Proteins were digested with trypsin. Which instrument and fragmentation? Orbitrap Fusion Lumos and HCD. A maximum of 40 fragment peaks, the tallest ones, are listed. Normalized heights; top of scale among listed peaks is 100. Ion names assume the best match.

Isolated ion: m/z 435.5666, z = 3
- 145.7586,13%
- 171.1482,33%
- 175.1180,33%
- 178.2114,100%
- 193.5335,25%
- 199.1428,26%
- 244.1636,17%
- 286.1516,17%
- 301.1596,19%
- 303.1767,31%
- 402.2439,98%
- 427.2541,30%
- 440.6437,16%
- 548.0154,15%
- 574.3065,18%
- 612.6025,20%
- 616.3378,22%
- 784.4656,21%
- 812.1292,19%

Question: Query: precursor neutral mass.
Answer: First m/z − 1.00728, then × 3: 1303.678 Da.

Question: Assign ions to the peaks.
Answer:
171.1482 a2
175.1180 y1
199.1428 b2
286.1516 y2-NH3
303.1767 y2
402.2439 y3
427.2541 b4
616.3378 y5

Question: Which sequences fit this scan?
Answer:
- VVLDFDDVVQR | 0.99

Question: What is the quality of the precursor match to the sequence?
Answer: The computed m/z is 435.5663; the error is therefore +0.6 ppm.

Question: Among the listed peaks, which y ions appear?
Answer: y1, y2, y3 and y5.

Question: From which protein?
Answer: NAD(P) transhydrogenase subunit alpha (pntA, A0QZQ3), residues 350 to 360; it is shared, with other genes numbering 2.

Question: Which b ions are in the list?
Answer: b2 and b4.